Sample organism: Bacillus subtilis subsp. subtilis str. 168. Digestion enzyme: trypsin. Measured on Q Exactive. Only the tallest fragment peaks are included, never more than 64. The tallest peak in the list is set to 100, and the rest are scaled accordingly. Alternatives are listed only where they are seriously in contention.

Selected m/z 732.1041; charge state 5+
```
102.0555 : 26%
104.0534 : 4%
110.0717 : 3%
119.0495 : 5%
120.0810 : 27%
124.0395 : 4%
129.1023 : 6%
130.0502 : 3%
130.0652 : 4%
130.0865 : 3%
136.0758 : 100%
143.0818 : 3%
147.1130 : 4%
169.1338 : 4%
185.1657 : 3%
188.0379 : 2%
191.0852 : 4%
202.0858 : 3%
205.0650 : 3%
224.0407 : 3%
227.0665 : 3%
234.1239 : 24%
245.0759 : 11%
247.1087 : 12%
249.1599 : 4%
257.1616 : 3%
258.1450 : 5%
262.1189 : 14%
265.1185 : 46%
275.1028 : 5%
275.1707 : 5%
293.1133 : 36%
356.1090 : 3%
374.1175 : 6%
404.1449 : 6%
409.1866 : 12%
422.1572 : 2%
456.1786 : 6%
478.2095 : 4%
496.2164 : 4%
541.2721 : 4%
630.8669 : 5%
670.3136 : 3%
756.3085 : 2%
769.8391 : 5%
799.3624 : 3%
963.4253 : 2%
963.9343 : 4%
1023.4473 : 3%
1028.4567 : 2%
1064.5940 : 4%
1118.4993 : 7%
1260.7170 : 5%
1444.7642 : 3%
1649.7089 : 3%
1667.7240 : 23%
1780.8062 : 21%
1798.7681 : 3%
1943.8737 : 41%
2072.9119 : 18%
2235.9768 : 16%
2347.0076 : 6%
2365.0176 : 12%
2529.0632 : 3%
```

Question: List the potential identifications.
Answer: NFFSMEDEEYEYEYIETERESHEEHEQK
Estimated confidence: 99%
Competing matches: none close

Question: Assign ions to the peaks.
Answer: 147.1130 [y1], 275.1707 [y2], 541.2721 [y4], 670.3136 [y5], 799.3624 [y6], 1023.4473 [y8], 769.8391 [y12++], 1667.7240 [y13], 1780.8062 [y14], 1943.8737 [y15], 2072.9119 [y16], 2235.9768 [y17], 1118.4993 [y17++], 2365.0176 [y18], 262.1189 [b2], 409.1866 [b3], 496.2164 [b4], 756.3085 [b6], 129.1023 [y1-H2O], 130.0865 [y1-NH3], 257.1616 [y2-H2O], 258.1450 [y2-NH3], 1649.7089 [y13-H2O], 963.4253 [y15-H2O++], 963.9343 [y15-NH3++], 1028.4567 [y16-NH3++], 2347.0076 [y18-H2O], 478.2095 [b4-H2O], 234.1239 [a2], 227.0665 [internal-ED-H2O], 245.0759 [internal-ED], 265.1185 [internal-EY-CO], 275.1028 [internal-EY-H2O], 293.1133 [internal-EY], 356.1090 [internal-EDE-H2O], 374.1175 [internal-EDE], 404.1449 [internal-EEY-H2O], 422.1572 [internal-EEY], 456.1786 [internal-YEY], 102.0555 [imm. E], 104.0534 [imm. M], 110.0717 [imm. H], 120.0810 [imm. F], 136.0758 [imm. Y]

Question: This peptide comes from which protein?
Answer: Cell division protein SepF (sepF, O31728), residues 9 to 36.

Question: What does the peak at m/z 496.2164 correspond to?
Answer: Ion: b4. m/z: 496.2164. Corresponds to the first 4 residues (NFFS), charge 1+.

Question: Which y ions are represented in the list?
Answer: y1, y2, y4, y5, y6, y8, y12, y13, y14, y15, y16, y17 and y18.